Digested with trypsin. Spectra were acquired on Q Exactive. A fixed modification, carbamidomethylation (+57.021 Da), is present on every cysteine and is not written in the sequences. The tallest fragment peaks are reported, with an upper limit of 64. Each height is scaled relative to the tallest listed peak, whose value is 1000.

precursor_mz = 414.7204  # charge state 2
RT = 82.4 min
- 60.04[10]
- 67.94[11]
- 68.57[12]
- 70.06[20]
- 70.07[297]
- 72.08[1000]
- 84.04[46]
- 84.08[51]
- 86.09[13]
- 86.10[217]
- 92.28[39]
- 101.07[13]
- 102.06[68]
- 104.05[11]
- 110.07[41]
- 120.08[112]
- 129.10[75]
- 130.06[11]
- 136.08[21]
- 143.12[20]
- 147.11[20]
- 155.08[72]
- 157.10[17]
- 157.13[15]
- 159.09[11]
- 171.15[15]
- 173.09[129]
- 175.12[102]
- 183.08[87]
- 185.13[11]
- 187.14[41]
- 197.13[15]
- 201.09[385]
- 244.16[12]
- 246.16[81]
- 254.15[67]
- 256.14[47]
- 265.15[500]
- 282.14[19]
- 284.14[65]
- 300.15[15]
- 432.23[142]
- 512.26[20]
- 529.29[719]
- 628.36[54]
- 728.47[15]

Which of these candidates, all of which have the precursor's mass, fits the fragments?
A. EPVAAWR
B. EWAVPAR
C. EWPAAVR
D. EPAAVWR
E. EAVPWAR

Answer: E, EAVPWAR.

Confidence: near certain, 98%
Peak identities: 175.12 = y1, 246.16 = y2, 432.23 = y3, 529.29 = y4, 265.15 = y4++, 628.36 = y5, 201.09 = b2, 300.15 = b3, 512.26 = y4-NH3, 183.08 = b2-H2O, 282.14 = b3-H2O, 102.06 = a1, 173.09 = a2, 197.13 = int(VP), 256.14 = int(PW-CO), 284.14 = int(PW), 70.07 = immonium P, 72.08 = immonium V, 84.04 = immonium E-H2O, 159.09 = immonium W